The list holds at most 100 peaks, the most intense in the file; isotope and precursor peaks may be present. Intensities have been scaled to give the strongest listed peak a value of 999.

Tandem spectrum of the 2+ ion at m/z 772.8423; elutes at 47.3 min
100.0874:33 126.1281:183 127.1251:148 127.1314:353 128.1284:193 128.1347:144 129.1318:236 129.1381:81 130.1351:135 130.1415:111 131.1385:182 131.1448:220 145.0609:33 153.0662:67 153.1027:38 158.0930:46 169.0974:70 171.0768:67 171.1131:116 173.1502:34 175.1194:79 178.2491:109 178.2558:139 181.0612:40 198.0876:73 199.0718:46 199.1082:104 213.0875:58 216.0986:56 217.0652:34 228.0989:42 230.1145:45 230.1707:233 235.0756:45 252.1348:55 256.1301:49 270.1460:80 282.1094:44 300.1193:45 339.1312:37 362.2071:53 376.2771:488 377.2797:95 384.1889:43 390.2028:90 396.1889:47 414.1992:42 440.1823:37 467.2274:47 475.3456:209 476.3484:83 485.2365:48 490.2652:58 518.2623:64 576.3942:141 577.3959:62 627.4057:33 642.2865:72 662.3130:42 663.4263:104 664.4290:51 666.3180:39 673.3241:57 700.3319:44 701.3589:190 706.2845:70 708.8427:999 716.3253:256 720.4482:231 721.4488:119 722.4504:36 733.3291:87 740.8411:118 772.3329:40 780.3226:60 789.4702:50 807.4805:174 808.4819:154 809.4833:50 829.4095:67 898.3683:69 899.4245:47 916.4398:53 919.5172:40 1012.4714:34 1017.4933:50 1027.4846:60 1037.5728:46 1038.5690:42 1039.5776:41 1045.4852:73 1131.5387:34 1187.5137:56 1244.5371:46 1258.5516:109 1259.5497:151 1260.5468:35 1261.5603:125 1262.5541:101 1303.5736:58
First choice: [TMT6plex]-C[Carbamidomethyl]QM[Oxidation]DLSENM[Oxidation]R [fairly confident]
Mods: a TMT 6/10/11-plex tag on the N-terminus, carbamidomethylation on C1, oxidation on M3 and oxidation on M9
Molecular formula: C56[13C]4H102N17[15N]O23S3
Intensity explained: 35%
Bond coverage: 4 of 9
Organism: Desulfitobacterium hafniense
Order not shown by the fragments: M3-D4, L5-M9
Fragment matches:
m/z 126.1281: reporter ion
m/z 127.1251: reporter ion
m/z 127.1314: reporter ion
m/z 128.1284: reporter ion
m/z 128.1347: reporter ion
m/z 129.1318: reporter ion
m/z 129.1381: reporter ion
m/z 130.1351: reporter ion
m/z 130.1415: reporter ion
m/z 131.1385: reporter ion
m/z 131.1448: reporter ion
m/z 158.0930: y1-NH3
m/z 175.1194: y1
m/z 230.1707: cleaved tag
m/z 362.2071: a1
m/z 390.2028: b1
m/z 490.2652: a2
m/z 518.2623: b2
m/z 701.3589: y6-CH4SO
m/z 716.3253: b4-CH4SO
m/z 740.8411: p-CH4SO^2+
m/z 780.3226: b4
m/z 829.4095: b5-CH4SO
m/z 916.4398: b6-CH4SO
m/z 1045.4852: b7-CH4SO

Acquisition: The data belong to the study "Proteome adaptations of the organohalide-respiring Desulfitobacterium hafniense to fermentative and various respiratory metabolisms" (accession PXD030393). Taxon: Desulfitobacterium hafniense DCB-2. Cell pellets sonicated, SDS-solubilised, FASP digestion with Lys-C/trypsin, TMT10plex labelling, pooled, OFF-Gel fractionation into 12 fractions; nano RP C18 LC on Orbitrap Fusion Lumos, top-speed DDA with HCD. The sample: strain: DCB-2; material: cells; extract: OFF-Gel peptide fraction; fraction: 01. The proteins were cleaved with trypsin. Peptides were fragmented with HCD and the spectra were recorded on Orbitrap Fusion Lumos.